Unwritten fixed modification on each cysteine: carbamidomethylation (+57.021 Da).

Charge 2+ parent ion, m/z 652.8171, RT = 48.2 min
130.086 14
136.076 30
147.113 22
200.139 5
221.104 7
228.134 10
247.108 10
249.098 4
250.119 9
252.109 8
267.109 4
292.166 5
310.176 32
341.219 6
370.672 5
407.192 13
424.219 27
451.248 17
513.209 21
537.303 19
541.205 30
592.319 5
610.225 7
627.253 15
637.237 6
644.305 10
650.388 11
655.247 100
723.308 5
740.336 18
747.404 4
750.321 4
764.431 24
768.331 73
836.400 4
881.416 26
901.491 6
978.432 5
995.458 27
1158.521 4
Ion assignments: y1 +K = 147.113, y2 +Y = 310.176, y3 +N = 424.219, y4 +I = 537.303, y5 +I = 650.388, y6 +N = 764.431, y7 +H = 901.491, y7++ = 451.248, b4 = 541.205, b5 +N = 655.247, b6 +I = 768.331, b7 +I = 881.416, b8 +N = 995.458, b9 +Y = 1158.521, y1-NH3 = 130.086, y2-H2O = 292.166, y3-NH3 = 407.192, y6-NH3 = 747.404, b5-H2O = 637.237, b6-H2O = 750.321, b8-NH3 = 978.432, a2 = 247.108, a4 = 513.209, a5 = 627.253, a6 = 740.336, p-NH3++ = 644.305, internal NI-CO = 200.139, internal NI = 228.134, internal EH-H2O = 249.098, internal HN = 252.109, internal EH = 267.109, internal NII = 341.219, Y immonium = 136.076
Best match: (pyro)-QYEHNIINYK
Match confidence: 99%
Chemical formula: C60H85N15O18; Precursor mass error: -0.0 ppm; Explained intensity: 93%; Cleavages seen: 7 of 9; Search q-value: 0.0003

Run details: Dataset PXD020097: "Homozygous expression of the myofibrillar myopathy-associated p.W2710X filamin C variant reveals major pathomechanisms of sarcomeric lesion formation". This sample is of Mus musculus origin. Experimental condition: material: soleus muscle fiber sarcoplasm, laser-microdissected; extract: tryptic digest. Digestion was done with trypsin. The mass spectrometer used for acquisition was Q Exactive.